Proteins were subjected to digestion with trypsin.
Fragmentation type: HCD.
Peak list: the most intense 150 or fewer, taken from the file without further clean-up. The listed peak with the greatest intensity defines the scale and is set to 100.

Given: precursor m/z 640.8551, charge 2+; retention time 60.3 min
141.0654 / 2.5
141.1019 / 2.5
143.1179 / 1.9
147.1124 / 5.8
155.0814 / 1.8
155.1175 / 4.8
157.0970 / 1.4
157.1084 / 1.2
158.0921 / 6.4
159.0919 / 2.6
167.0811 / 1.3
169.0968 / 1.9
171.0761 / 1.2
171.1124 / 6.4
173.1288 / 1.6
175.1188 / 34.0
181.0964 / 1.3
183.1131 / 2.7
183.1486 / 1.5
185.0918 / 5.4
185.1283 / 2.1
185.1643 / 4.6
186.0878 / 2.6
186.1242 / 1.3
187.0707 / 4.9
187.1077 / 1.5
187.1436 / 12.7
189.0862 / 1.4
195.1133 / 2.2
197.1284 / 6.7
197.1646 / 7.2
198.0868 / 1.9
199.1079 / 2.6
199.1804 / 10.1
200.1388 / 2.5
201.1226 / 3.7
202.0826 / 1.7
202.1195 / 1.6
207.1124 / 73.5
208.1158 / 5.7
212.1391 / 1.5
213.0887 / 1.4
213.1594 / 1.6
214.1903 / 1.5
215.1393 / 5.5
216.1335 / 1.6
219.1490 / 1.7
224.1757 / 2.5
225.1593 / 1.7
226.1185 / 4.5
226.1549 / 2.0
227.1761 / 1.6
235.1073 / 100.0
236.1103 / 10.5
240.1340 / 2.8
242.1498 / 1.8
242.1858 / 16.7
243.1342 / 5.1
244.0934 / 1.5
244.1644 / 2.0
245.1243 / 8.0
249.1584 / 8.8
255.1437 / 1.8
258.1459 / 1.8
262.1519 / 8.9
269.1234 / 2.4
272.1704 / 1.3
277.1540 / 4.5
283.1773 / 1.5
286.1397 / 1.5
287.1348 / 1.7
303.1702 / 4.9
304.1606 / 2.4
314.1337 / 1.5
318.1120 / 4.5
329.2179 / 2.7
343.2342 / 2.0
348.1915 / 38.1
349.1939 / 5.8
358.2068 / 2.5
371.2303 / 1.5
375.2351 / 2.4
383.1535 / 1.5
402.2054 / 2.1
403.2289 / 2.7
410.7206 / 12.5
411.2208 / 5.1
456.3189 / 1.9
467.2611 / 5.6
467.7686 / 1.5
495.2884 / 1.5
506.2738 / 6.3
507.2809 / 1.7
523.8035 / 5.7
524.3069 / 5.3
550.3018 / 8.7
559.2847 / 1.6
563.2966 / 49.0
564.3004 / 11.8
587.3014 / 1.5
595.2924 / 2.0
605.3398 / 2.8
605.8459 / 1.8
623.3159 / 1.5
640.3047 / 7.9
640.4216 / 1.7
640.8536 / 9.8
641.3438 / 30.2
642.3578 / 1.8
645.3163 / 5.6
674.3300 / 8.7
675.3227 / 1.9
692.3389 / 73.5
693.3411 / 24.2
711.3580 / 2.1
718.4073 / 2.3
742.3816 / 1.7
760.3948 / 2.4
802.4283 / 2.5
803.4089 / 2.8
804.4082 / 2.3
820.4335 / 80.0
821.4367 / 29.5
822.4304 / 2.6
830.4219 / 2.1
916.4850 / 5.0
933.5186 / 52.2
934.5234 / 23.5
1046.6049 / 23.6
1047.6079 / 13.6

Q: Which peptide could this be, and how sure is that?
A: AYLLKEGMLSR (secure, 99%)

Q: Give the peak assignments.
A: y1 (175.1188), y2 (262.1519), y3 (375.2351), y4 (506.2738), y5 (563.2966), y6 (692.3389), y7 (820.4335), y7++ (410.7206), y8 (933.5186), y8++ (467.2611), y9 (1046.6049), y9++ (523.8035), y10++ (605.3398), b2 (235.1073), b3 (348.1915), b6 (718.4073), y1-H2O (157.1084), y1-NH3 (158.0921), y2-NH3 (245.1243), y3-NH3 (358.2068), y6-H2O (674.3300), y7-H2O (802.4283), y7-NH3 (803.4089), y7-NH3++ (402.2054), y8-NH3 (916.4850), a2 (207.1124), parent++ (640.8536), int LS-CO (173.1288), int LS-H2O (183.1131), int EG (187.0707), int LL-CO (199.1804), int LS (201.1226), int LK-CO (214.1903), int LL (227.1761), int KE-H2O (240.1340), int LK (242.1858), int YL-CO (249.1584), int KE (258.1459), int YL (277.1540), int EGM (318.1120), int LKE (371.2303), a2 iso1 (208.1158), b2 iso1 (236.1103), b3 iso1 (349.1939), y7++ iso1 (411.2208), y4 iso1 (507.2809), y9++ iso1 (524.3069), y5 iso1 (564.3004), y10++ iso1 (605.8459), y6 iso1 (693.3411), y7-NH3 iso1 (804.4082), y7 iso1 (821.4367), y8 iso1 (934.5234), y9 iso1 (1047.6079)

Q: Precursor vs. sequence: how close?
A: The computed m/z is 640.8552; the error is therefore -0.2 ppm.

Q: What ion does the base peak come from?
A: The peak at m/z 235.1073 is assigned to b2, which represents the first 2 residues (AY), charge 1+.

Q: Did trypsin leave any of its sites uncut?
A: 1 left uncut: after K5.